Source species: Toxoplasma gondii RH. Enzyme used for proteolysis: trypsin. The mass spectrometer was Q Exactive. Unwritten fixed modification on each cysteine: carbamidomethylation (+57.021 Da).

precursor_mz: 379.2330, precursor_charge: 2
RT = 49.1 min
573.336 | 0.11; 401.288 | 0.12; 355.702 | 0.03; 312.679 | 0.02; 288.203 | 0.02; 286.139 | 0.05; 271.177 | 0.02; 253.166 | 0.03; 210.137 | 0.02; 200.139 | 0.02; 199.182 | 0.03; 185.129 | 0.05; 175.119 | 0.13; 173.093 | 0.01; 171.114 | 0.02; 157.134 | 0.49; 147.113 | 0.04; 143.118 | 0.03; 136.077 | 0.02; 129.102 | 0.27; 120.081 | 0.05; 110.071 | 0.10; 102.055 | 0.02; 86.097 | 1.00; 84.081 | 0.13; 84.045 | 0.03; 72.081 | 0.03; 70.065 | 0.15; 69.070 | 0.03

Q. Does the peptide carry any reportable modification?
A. No, there is none to report.

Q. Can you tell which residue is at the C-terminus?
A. R = arginine.

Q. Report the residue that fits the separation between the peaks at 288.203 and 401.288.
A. It works out to 113.085, which fits leucine or isoleucine (L/I) (residue mass 113.084).

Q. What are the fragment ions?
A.
| m/z | ion |
|---|---|
| 86.10 | L/I immonium |
| 143.12 | IG-CO internal |
| 157.13 | a2 |
| 171.11 | IG internal |
| 175.12 | y1 |
| 185.13 | b2 |
| 271.18 | y2-NH3 |
| 286.14 | IGD internal |
| 288.20 | y2 |
| 401.29 | y3 |
| 573.34 | y5 |

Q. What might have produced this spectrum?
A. AIGDLIR
Certainty: 85%
Other candidates: ALGDLLR 10%

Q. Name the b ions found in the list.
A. b2.

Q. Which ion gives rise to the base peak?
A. m/z 86.097 is labelled L/I immonium, which refers to the immonium ion of leucine or isoleucine.

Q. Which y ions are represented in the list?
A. y1, y2, y3 and y5.